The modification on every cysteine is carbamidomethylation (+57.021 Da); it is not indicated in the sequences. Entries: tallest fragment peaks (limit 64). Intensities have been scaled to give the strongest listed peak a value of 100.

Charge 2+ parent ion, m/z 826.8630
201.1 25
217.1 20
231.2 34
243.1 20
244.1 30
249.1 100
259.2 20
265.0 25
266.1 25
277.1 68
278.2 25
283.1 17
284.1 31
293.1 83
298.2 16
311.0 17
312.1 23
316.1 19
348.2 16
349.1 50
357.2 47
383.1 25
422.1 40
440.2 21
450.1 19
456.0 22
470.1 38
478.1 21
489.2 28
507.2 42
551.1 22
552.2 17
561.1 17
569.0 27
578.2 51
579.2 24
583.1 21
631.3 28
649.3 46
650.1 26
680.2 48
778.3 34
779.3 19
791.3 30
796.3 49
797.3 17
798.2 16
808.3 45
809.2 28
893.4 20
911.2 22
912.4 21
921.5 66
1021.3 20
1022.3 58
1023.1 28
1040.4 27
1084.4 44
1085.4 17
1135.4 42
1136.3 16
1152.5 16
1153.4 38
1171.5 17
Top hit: EFYEYLQSDEAMK
Certainty: very strong
Modifications: none; Theoretical neutral mass: 1651.7076 Da; Matched intensity: 33%; Backbone bonds with an ion: 8 of 12; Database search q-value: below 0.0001; Protein: Putative ABC transporter substrate-binding lipoprotein YvgL (yvgL, O32208); Protein positions: 238-250; Protein's organism: Bacillus subtilis; Measured neutral mass: 1651.711 Da; Order not fixed by the main ion series: E1-F2, S8-D9, A11-K13
Assigned peaks: 249.1: a2, 259.2: b2-H2O, 277.1: b2, 349.1: y3, 422.1: b3-H2O, 440.2: b3, 478.1: y4, 551.1: b4-H2O, 569.0: b4, 680.2: y6, 791.3: y7-NH3, 808.3: y7, 809.2: y7 isotope, 921.5: y8, 1084.4: y9, 1085.4: y9 isotope

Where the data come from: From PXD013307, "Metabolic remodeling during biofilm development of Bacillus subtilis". The specimen is from Bacillus subtilis subsp. subtilis NCIB 3610 = ATCC 6051 = DSM 10. The sample: strain: NCIB 3610; material: pellicle biofilm cells; time: 32 h. Proteins were cut into peptides with trypsin. Fragmentation = HCD. Fragment tolerance: 0.5 m/z.